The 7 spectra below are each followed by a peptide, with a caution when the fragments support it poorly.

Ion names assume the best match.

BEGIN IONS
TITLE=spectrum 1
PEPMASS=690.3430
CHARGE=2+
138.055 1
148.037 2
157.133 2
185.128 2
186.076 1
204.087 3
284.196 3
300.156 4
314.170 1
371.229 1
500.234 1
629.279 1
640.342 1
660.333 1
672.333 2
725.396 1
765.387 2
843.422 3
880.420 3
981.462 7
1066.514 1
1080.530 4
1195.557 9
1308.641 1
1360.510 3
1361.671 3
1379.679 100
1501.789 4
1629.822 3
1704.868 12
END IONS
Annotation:
1379.679  precursor
1195.557  b11
981.462  y8
300.156  b3
1080.530  y9
880.420  y7
765.387  y6
185.128  b2
157.133  a2
314.170  y2
1308.641  y11
500.234  y4
629.279  y5
1066.514  b10
Peptide matches:
1) ALDVTDK(+8)EGEER(+10) [0.99]
Intensity explained: 77%; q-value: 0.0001; Protein match: Fanconi anemia group I protein (FANCI, Q9NVI1); Species: Homo sapiens

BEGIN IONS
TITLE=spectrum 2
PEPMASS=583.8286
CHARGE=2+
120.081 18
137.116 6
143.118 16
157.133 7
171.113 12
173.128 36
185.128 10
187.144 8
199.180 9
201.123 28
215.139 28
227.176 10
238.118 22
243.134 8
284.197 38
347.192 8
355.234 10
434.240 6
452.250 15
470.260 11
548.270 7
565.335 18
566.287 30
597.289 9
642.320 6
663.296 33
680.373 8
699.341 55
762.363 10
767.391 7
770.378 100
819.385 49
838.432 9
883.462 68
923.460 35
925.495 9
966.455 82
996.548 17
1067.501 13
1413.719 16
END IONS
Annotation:
770.378  y7
883.462  y8
699.341  y6
284.197  b3
996.548  y9
143.118  a2
171.113  b2
355.234  internal-ILAG
137.116  y1-H2O
642.320  y5
Peptide matches:
1) GIILAGTEEQK(+8) [0.99]
Intensity explained: 37%; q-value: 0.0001; Protein match: Complex I assembly factor ACAD9, mitochondrial (ACAD9, Q9H845); Species: Homo sapiens

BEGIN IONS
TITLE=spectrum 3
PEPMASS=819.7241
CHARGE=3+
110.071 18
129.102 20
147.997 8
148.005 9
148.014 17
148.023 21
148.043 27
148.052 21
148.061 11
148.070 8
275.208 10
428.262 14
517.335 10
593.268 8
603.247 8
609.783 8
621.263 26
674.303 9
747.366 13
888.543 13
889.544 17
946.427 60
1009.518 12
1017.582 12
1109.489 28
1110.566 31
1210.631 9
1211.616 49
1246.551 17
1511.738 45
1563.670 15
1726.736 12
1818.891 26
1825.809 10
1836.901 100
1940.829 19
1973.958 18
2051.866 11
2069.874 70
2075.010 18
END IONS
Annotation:
1836.901  y15
2069.874  b18
946.427  b9
1211.616  y10
1511.738  y12
1110.566  y9
1109.489  b10
621.263  b6
1818.891  y15-H2O
129.102  y1-H2O
1940.829  b17
110.071  H immonium
1973.958  y16
2075.010  y17
1246.551  b11
1563.670  b14
747.366  y12-H2O(2+)
1726.736  b15
1009.518  y8
2051.866  b18-H2O
1825.809  b16
275.208  y2
517.335  y4
674.303  b12(2+)
593.268  a6
603.247  b6-H2O
Peptide matches:
1) EN(-nh3)GVTHPIDYHTTDYVDEIKK [0.65]

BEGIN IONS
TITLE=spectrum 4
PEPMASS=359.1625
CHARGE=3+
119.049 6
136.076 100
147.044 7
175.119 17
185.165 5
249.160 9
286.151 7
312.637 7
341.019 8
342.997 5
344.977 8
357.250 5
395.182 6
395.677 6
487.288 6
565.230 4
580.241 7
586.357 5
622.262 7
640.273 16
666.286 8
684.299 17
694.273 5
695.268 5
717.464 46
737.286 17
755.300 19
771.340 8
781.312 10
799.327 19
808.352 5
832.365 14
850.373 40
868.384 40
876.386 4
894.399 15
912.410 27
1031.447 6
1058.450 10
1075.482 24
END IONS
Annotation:
136.076  Y immonium
912.410  y8
799.327  y7
175.119  y1
894.399  y8-H2O
781.312  y7-H2O
249.160  a2
286.151  y2-H2O
Peptide matches:
1) YLDGLTAER with a calcium ion in place of two protons (+37.947 Da) (unlocalised) [0.40]

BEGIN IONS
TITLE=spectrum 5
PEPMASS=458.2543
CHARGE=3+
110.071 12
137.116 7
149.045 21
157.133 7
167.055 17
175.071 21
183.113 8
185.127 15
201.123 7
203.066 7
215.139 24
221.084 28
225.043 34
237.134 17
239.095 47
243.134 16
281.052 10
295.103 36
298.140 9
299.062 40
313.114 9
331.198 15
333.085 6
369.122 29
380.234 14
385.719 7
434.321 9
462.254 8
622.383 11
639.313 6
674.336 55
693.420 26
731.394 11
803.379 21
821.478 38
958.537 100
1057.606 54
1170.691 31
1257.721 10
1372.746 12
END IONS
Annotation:
958.537  y8
1057.606  y9
821.478  y7
1170.691  y10
693.420  y6
175.071  a2
237.134  internal-VH
185.127  y1
1372.746  precursor
110.071  H immonium
622.383  y5
1257.721  y11
298.140  b3-H2O
434.321  y3
183.113  internal-SI-H2O
203.066  b2
201.123  internal-SI
Peptide matches:
1) DSIVHQAGMLK(+8)R(+10) [0.99]
Intensity explained: 45%; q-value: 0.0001; Protein match: Actin-related protein 2/3 complex subunit 2 (ARPC2, O15144); Species: Homo sapiens

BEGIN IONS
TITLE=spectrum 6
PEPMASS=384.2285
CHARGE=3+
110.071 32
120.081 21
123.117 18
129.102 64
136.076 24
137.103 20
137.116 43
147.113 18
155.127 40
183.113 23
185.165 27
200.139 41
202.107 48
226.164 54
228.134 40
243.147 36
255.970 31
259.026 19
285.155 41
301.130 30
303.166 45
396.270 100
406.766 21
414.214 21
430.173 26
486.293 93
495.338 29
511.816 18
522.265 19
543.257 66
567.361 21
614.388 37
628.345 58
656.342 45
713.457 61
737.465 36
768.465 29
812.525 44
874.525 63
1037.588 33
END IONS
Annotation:
396.270  y4
543.257  b4
874.525  y8
628.345  a5
226.164  y2
656.342  b5
137.116  y1-H2O
155.127  y1
737.465  y7
1037.588  y9
110.071  H immonium
495.338  y5
430.173  internal-YHE
136.076  Y immonium
414.214  b3
Peptide matches:
1) LYHELVGLAK(+8) [0.99]
Intensity explained: 44%; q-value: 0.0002; Protein match: Rho GTPase-activating protein 45 (ARHGAP45, Q92619); Species: Homo sapiens

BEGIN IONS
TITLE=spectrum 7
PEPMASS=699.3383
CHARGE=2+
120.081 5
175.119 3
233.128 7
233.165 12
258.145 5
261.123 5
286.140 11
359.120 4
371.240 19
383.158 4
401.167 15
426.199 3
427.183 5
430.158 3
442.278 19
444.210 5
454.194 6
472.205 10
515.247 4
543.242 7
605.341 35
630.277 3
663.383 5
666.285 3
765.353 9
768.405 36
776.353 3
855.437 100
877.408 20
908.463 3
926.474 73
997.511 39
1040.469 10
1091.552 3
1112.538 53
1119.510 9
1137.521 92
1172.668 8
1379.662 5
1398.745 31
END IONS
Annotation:
1137.521  y9
877.408  y7
233.165  a2
1040.469  y8
1119.510  y9-H2O
120.081  F immonium
630.277  y5-NH3
776.353  y6
Peptide matches:
1) FIPYTEEFSEK(+8) [0.70]

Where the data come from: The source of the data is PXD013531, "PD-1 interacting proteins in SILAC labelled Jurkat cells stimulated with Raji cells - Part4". The analysed material came from Homo sapiens. Jurkat-PD-1-OST cells mixed with SILAC heavy (Lys8/Arg10) Raji cells plus SEE, lysed in n-dodecyl-β-maltoside, Strep-Tactin affinity purification, trypsin digestion; Orbitrap Fusion Lumos HCD data-dependent acquisition. Enzymatic digestion was performed using trypsin. The data come from Orbitrap Fusion Lumos. These are deconvoluted peaks, so an ion of higher charge, the precursor included, can appear at its 1+ m/z.